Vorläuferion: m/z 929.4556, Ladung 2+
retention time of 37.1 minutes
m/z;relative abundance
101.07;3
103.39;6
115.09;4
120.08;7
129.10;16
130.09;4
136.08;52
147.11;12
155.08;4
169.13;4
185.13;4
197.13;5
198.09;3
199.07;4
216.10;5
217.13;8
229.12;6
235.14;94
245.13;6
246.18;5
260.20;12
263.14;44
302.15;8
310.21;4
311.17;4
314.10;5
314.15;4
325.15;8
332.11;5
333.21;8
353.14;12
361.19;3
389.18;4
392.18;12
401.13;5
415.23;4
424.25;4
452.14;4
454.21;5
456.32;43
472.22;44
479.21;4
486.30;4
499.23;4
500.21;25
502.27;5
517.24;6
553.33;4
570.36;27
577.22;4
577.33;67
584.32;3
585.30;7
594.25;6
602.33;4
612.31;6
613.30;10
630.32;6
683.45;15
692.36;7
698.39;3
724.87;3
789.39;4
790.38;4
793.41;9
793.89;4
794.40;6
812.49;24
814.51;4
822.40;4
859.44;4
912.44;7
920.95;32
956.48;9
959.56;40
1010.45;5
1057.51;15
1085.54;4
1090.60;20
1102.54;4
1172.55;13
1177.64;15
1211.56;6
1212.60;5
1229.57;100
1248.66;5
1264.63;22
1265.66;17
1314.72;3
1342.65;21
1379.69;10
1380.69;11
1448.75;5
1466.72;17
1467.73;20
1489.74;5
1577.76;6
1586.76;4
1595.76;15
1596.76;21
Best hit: YVESDSSMFEINPVLK - confident
Molecular formula: C83H128N18O28S; Calculated monoisotopic mass: 1856.8866 Da; Mass error: +5.4 ppm; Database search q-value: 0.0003; Protein match: Succinate--CoA ligase [ADP-forming] subunit beta (sucC, F0RFX9); Protein positions: 197-212; Species: Cellulophaga lytica; Observed mass: 1856.897 Da; Termini: one end was not made by the enzyme
Fragment assignments:
m/z 120.08: imm(F)
m/z 129.10: y1-H2O+
m/z 130.09: y1-NH3+
m/z 136.08: imm(Y)
m/z 147.11: y1+
m/z 169.13: internal PV-CO
m/z 197.13: internal PV
m/z 229.12: internal VE
m/z 235.14: a2+
m/z 245.13: b2-H2O+
m/z 260.20: y2+
m/z 263.14: b2+
m/z 310.21: internal PVL
m/z 311.17: internal NPV
m/z 314.10: internal ESD-H2O
m/z 332.11: internal ESD
m/z 392.18: b3+
m/z 424.25: internal INPV
m/z 456.32: y4+
m/z 479.21: b4+
m/z 553.33: y5-NH3+
m/z 570.36: y5+
m/z 594.25: b5+
m/z 683.45: y6+
m/z 812.49: y7+
m/z 920.95: prec-NH3++
m/z 959.56: y8+
m/z 1090.60: y9+
m/z 1177.64: y10+
m/z 1379.69: y12+
m/z 1380.69: y12+ isotope
m/z 1466.72: y13+
m/z 1467.73: y13+ isotope
m/z 1577.76: y14-H2O+
m/z 1595.76: y14+
m/z 1596.76: y14+ isotope

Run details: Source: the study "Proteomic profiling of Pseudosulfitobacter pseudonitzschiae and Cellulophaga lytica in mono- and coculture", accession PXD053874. The study's record names Cellulophaga lytica and Pseudosulfitobacter pseudonitzschiae. Conditions of this sample: material: cells from agar colonies; medium: RMAR agar (1.2% agar). Cleaved with trypsin. The measurements used Orbitrap Exploris 480 as the mass spectrometer and HCD for fragmentation.